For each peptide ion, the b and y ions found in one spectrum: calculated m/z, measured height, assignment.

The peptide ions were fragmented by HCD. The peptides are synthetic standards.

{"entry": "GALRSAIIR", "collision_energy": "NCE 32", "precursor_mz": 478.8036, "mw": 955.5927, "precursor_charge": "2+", "ions": [[129.0659,9.1,"b2"],[175.1190,100.0,"y1"],[242.1499,8.0,"b3"],[278.6637,3.6,"b6^2+"],[288.2030,7.6,"y2"],[335.2057,2.1,"b7^2+"],[358.2323,4.3,"y6^2+"],[398.2510,14.0,"b4"],[401.2871,7.1,"y3"],[414.7743,5.7,"y7^2+"],[450.2929,1.2,"y8^2+"],[472.3242,17.1,"y4"],[485.2831,5.3,"b5"],[556.3202,19.0,"b6"],[559.3562,64.5,"y5"],[669.4042,75.5,"b7"],[782.4883,43.7,"b8"]]}

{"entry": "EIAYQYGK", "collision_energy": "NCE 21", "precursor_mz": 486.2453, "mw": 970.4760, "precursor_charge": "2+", "ions": [[147.1128,6.2,"y1"],[204.1343,19.3,"y2"],[243.1339,22.0,"b2"],[314.1711,4.5,"b3"],[329.6634,12.8,"y5^2+"],[365.1819,37.9,"y6^2+"],[367.1976,41.0,"y3"],[477.2344,22.6,"b4"],[495.2562,68.8,"y4"],[658.3195,51.4,"y5"],[729.3566,100.0,"y6"],[842.4407,2.2,"y7"]]}

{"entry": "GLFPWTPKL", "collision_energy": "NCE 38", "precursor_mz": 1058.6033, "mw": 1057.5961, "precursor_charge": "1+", "ions": [[171.1128,29.2,"b2"],[260.1969,56.7,"y2"],[318.1812,25.7,"b3"],[357.2496,100.0,"y3"],[415.2340,10.3,"b4"],[458.2973,27.7,"y4"],[741.4294,14.2,"y6"]]}

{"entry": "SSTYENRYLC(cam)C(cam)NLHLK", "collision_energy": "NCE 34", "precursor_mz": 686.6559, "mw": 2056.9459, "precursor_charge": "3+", "ions": [[147.1128,47.7,"y1"],[175.0713,50.3,"b2"],[260.1969,52.0,"y2"],[276.1190,5.5,"b3"],[397.2558,61.9,"y3"],[472.7257,4.6,"y7^2+"],[510.3398,13.8,"y4"],[624.3828,12.9,"y5"],[688.8499,9.3,"y10^2+"],[745.8714,60.2,"y11^2+"],[784.4134,23.3,"y6"],[810.3927,100.0,"y12^2+"],[838.3690,14.3,"b7"],[891.9244,91.5,"y13^2+"],[942.4482,61.0,"y14^2+"],[944.4441,37.6,"y7"],[985.9642,9.6,"y15^2+"],[1001.4323,7.3,"b8"],[1057.5281,13.1,"y8"],[1114.5164,4.8,"b9"],[1220.5914,8.7,"y9"]]}

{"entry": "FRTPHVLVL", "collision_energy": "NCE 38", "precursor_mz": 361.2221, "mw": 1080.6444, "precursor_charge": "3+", "ions": [[132.1019,36.7,"y1"],[203.1159,1.7,"b3^2+"],[251.6423,1.4,"b4^2+"],[304.1768,9.6,"b2"],[320.1717,77.1,"b5^2+"],[369.7059,5.2,"b6^2+"],[405.2245,17.2,"b3"],[502.2773,8.6,"b4"],[639.3362,100.0,"b5"],[738.4045,4.9,"b6"]]}

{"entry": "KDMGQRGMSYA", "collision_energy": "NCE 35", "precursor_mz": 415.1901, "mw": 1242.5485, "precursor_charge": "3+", "ions": [[244.1292,22.6,"b2"],[253.1183,20.0,"y2"],[358.6790,5.0,"b6^2+"],[375.1697,5.9,"b3"],[387.1898,23.5,"b7^2+"],[406.6896,6.2,"y7^2+"],[435.2003,1.3,"y8^2+"],[452.7100,42.2,"b8^2+"],[496.2260,100.0,"b9^2+"],[560.2497,4.2,"b5"],[577.7577,9.3,"b10^2+"],[716.3508,2.4,"b6"],[773.3723,4.5,"b7"],[904.4128,3.7,"b8"],[991.4448,8.6,"b9"],[1000.4339,1.5,"y9"]]}